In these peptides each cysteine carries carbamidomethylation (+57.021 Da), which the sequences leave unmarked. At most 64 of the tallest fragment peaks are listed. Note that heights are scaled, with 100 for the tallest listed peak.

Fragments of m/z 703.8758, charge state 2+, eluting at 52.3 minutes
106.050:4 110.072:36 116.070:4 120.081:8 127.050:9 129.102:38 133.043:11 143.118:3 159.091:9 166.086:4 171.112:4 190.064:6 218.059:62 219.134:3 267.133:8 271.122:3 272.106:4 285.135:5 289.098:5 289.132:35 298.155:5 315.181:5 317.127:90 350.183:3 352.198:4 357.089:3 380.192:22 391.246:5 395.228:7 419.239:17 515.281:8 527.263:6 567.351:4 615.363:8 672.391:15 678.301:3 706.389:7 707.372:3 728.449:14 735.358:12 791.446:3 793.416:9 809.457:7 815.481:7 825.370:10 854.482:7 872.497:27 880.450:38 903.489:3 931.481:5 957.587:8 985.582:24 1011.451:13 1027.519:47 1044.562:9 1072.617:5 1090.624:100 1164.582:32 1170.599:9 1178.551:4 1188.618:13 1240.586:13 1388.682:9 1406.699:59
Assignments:
* 106.050 = y1 +S
* 219.134 = y2 +L
* 672.391 = y7
* 809.457 = y8 +H
* 1090.624 = y11 +PAI
* 218.059 = b2 +CG
* 317.127 = b3 +V
* 735.358 = b7
* 931.481 = b9 +PV
* 1044.562 = b10 +L
* 1188.618 = b12 +SG
* 791.446 = y8-H2O
* 1072.617 = y11-H2O
* 1170.599 = b12-H2O
* 133.043 = a1
* 190.064 = a2
* 289.132 = a3
* 903.489 = a9
* 143.118 = int(GL-CO)
* 171.112 = int(GL)
* 419.239 = int(PAIH)
* 567.351 = int(PVLSGL)
* 615.363 = int(PAIHPV)
* 110.072 = imm. H
Top hit: CGVPAIHPVLSGLS
Probability: 99%
Mods: only the fixed ones; Formula: C62H103N17O18S; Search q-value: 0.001; Neutral mass: 1405.737 Da; Residues the ladder does not order: C1-G2, P4-I6, P8-V9, S11-G12

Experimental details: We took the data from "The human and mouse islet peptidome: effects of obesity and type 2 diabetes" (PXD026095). The study's record names Homo sapiens and Mus musculus. The analysis was done without digesting the sample with a protease. These spectra were measured on Q Exactive.